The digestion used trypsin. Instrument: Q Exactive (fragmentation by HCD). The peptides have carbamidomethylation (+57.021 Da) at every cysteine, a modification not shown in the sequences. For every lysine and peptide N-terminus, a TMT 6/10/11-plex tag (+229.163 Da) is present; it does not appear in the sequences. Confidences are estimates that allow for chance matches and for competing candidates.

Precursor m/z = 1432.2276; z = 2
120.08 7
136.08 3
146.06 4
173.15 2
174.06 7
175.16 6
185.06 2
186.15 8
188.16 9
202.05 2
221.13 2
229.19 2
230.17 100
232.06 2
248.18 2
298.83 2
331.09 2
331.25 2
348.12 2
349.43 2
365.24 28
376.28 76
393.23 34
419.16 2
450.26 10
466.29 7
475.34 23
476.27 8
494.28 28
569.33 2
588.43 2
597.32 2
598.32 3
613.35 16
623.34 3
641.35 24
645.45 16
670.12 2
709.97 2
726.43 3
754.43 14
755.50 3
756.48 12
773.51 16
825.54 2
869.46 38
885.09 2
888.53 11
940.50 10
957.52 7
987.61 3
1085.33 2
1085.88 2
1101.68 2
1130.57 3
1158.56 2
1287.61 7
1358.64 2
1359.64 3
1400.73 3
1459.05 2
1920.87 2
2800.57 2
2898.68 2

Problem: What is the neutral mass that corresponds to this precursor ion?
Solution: Multiplying (m/z − 1.00728) by 2 gives a neutral mass of 2862.441 Da.

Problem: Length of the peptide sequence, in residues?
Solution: 20 residues.

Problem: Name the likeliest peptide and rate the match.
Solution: YTFLDAW(diox)EAM(ox)EELVDQGLVK - good, 90%

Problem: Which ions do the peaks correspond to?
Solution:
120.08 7 Imm-F
136.08 3 Imm-Y
146.06 4 none
173.15 2 none
174.06 7 none
175.16 6 none
185.06 2 none
186.15 8 none
188.16 9 none
202.05 2 none
221.13 2 none
229.19 2 none
230.17 100 cleaved tag
232.06 2 none
248.18 2 none
298.83 2 none
331.09 2 none
331.25 2 none
348.12 2 int W(diox)E
349.43 2 none
365.24 28 a1
376.28 76 y1
393.23 34 b1
419.16 2 int AW(diox)E
450.26 10 none
466.29 7 a2
475.34 23 y2
476.27 8 b2-H2O
494.28 28 b2
569.33 2 none
588.43 2 y3
597.32 2 none
598.32 3 none
613.35 16 a3
623.34 3 b3-H2O
641.35 24 b3
645.45 16 y4
670.12 2 none
709.97 2 none
726.43 3 a4
754.43 14 b4
755.50 3 none
756.48 12 y5-NH3
773.51 16 y5
825.54 2 none
869.46 38 b5
885.09 2 none
888.53 11 y6
940.50 10 b6
957.52 7 none
987.61 3 y7
1085.33 2 none
1085.88 2 none
1101.68 2 none
1130.57 3 a7
1158.56 2 b7
1287.61 7 b8
1358.64 2 b9
1359.64 3 none
1400.73 3 none
1459.05 2 none
1920.87 2 none
2800.57 2 none
2898.68 2 none

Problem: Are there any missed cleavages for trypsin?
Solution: No.

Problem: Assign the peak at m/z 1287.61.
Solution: Ion: b8. m/z: 1287.61. Corresponds to the first 8 residues (YTFLDAWE), charge 1+.

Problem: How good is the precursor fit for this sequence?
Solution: The mass error is +0.1 ppm, as the calculated m/z is 1432.2274.